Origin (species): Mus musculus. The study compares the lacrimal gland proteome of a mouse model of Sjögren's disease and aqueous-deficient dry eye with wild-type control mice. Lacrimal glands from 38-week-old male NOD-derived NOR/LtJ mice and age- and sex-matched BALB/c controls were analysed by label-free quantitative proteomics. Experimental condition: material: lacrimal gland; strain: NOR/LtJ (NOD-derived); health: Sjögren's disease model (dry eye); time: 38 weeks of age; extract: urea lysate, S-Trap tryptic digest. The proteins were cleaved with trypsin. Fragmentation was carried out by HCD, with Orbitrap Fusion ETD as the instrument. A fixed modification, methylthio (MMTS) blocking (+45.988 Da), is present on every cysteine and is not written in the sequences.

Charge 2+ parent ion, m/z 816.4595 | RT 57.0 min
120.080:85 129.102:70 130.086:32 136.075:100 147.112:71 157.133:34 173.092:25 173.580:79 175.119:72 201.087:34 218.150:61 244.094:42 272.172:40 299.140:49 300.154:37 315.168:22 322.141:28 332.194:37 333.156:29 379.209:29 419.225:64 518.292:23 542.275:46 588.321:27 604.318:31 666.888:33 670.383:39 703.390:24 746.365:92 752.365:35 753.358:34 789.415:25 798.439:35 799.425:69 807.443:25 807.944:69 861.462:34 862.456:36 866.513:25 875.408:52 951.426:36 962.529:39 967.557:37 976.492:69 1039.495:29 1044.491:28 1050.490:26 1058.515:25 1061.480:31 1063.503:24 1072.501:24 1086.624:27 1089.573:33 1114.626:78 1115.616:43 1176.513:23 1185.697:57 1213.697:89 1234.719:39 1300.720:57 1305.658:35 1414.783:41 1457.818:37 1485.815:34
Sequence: ALDLTRPVTFVSNAK
Probability correct: 99%
Modifications: none
Chemical formula: C73H122N20O22
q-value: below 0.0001
From protein: Beta-glucuronidase (Gusb, P12265)
Organism: Mus musculus
Order taken from the database: A1-D3, L4-R6, P7-V8
Peak annotations:
Imm-F 120.080
y1-H2O 129.102
y1-NH3 130.086
y1 147.112
a2 157.133
y2 218.150
b3 300.154
y3-NH3 315.168
y3 332.194
y4 419.225
y5 518.292
y12^2 666.888
b6 670.383
p-H2O^2 807.443
p-NH3^2 807.944
b8 866.513
y9 962.529
b9 967.557
a10 1086.624
b10 1114.626
a11 1185.697
b11 1213.697
b12 1300.720
b13 1414.783
a14 1457.818
b14 1485.815